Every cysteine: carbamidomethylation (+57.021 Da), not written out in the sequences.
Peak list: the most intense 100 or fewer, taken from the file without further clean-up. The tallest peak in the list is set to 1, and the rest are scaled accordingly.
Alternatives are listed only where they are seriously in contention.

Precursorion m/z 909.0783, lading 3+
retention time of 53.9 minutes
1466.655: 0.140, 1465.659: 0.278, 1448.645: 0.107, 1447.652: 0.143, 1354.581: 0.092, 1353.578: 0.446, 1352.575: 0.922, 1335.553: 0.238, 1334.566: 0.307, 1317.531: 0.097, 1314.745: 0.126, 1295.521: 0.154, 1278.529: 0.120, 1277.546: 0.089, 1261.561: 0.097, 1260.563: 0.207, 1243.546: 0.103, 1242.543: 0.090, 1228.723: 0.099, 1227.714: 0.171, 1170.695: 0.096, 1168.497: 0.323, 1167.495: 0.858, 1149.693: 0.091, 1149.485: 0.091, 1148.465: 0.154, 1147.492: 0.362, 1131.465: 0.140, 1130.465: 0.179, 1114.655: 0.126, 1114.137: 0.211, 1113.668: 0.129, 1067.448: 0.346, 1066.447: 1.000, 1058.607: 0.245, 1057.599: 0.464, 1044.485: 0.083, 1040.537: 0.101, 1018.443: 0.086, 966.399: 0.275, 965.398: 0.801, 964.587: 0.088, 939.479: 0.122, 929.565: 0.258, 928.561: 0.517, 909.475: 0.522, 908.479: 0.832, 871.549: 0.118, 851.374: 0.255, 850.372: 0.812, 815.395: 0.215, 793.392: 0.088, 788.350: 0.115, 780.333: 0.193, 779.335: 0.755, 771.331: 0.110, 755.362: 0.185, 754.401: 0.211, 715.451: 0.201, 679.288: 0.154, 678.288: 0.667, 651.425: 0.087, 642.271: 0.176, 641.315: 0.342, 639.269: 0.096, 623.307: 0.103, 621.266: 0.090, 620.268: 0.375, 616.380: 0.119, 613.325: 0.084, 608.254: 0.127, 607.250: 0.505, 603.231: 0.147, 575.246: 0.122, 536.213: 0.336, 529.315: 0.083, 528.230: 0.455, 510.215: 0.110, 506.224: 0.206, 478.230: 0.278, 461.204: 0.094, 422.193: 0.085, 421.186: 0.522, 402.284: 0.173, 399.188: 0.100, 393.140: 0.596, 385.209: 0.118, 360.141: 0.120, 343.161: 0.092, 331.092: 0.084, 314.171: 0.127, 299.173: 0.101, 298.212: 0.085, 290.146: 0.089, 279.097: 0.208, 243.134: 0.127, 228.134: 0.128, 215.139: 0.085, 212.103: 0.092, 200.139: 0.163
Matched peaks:
y(2) +DR 290.146
y(3) +M 421.186
y(4) +D 536.213
y(5) +A 607.250
y(6) +A 678.288
y(7) +T 779.335
y(8) +A 850.372
y(9) +D 965.398
y(10) +T 1066.447
y(11) +T 1167.495
y(13) +GQ 1352.575
y(14) +L 1465.659
b(2) +YD 279.097
b(3) +N 393.140
b(4) +I 506.224
b(5) +N 620.268
b(7) +PA 788.350
b(9) +TE 1018.443
b(10) +E 1147.492
b(11) +I 1260.563
y(11)-H2O 1149.485
y(11)-H2O^2 575.246
y(12)-H2O 1277.546
y(12)-NH3 1278.529
y(12)-H2O^2 639.269
y(13)-H2O 1334.566
y(14)-H2O 1447.652
y(20)-H2O^2 1044.485
b(7)-NH3 771.331
b(10)-NH3 1130.465
b(11)-NH3 1243.546
a(4) 478.230
internal NI-CO 200.139
internal NP 212.103
internal EI-CO 215.139
internal NI 228.134
internal EI 243.134
internal LGQ 299.173
internal DNI 343.161
internal TEE 360.141
internal PATE 399.188
internal PATEE 528.230
internal PATEEI 641.315
y(3) 13C 422.193
y(5) 13C 608.254
b(5) 13C 621.266
y(6) 13C 679.288
y(7) 13C 780.333
y(8) 13C 851.374
y(9) 13C 966.399
y(10) 13C 1067.448
b(10)-NH3 13C 1131.465
y(11) 13C 1168.497
b(11) 13C 1261.561
y(13) 13C 1353.578
y(13) 13C2 1354.581
y(14)-H2O 13C 1448.645
y(14) 13C 1466.655
Matches:
- YDNINPATEEILGQTTDATAADMDR: 99%
PTMs: none
Molecular formula: C112H177N31O46S
Precursor error: -2.0 ppm
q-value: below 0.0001
From protein: Aldehyde dehydrogenase (FRAAL0315, Q0RTV7)
Protein positions: 31-55
Taxon: Frankia alni
Neutral mass: 2724.213 Da
Likely also present: LALEAPIKQIAFNSGLEGGVVVDKVR, 3+, precursor 908.52. Ions: b(3) 298.212, y(3) 402.284, y(5) 616.380, y(9) 928.561, b(9) 964.587, y(10) 1057.599, y(13) 1314.745

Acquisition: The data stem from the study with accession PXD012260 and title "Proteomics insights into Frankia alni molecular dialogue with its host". Taxonomy: Frankia alni ACN14a. Experimental condition: strain: ACN14a. The proteins had been digested by trypsin. The instrument was Q Exactive.